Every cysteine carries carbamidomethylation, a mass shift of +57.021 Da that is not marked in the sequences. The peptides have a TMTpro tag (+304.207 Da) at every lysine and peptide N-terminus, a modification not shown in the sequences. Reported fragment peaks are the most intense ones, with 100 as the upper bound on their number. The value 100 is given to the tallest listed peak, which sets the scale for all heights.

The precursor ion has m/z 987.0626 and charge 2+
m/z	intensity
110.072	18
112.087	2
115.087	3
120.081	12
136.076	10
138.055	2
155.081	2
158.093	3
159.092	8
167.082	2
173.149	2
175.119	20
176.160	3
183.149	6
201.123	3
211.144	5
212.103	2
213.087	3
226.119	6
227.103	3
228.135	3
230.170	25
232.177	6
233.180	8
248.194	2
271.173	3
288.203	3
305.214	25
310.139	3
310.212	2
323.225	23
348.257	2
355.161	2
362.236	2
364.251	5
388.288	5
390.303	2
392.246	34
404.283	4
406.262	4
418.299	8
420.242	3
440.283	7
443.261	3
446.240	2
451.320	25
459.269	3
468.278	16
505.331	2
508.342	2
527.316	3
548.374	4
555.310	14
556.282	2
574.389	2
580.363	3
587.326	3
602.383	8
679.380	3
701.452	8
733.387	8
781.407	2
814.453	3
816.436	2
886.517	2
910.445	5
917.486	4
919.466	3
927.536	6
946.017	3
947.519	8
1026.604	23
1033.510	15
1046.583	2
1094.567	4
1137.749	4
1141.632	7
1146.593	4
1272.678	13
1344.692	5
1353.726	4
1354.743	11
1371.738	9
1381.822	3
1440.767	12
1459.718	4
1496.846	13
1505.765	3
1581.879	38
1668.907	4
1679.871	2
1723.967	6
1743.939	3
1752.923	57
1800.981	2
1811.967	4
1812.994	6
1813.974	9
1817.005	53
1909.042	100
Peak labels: 175.12 = y1 +R, 459.27 = y4 +GVQ, 587.33 = y5 +Q, 814.45 = y7 +NI, 927.54 = y8 +L, 1026.60 = y9 +V, 1141.63 = y10 +D, 1272.68 = y11 +M, 1371.74 = y12 +V, 1581.88 = y14 +PL, 392.25 = b1 +S, 602.38 = b3 +PL, 701.45 = b4 +V, 947.52 = b6 +MD, 1046.58 = b7 +V, 158.09 = y1-NH3, 1353.73 = y12-H2O, 1496.85 = b11-H2O, 364.25 = a1, 574.39 = a3, 310.21 = int. PLV, 440.28 = int. VLNI, 556.28 = int. PLVMD, 112.09 = Imm-R-NH3, 305.21 = whole tag
Best candidate: SPLVMDVLNIQGVQR
Posterior probability: 99%
Other candidates: none close
Modifications: only the fixed ones; Precursor mass error: +0.3 ppm; Bond coverage: 10 of 14; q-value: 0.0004; Protein's organism: Python bivittatus; Observed mass: 1972.111 Da; Residues whose order the peaks leave open: P2-L3, N9-I10, G12-Q14

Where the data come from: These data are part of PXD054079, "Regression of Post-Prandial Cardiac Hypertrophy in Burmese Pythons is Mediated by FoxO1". The material is from Python bivittatus. Sample details: material: heart ventricle tissue; mixed: pooled feeding timepoints (TMT multiplex). enzyme=trypsin. Spectrometer: Q Exactive HF-X. Charge deconvolution was applied to those fragments whose charge was readable.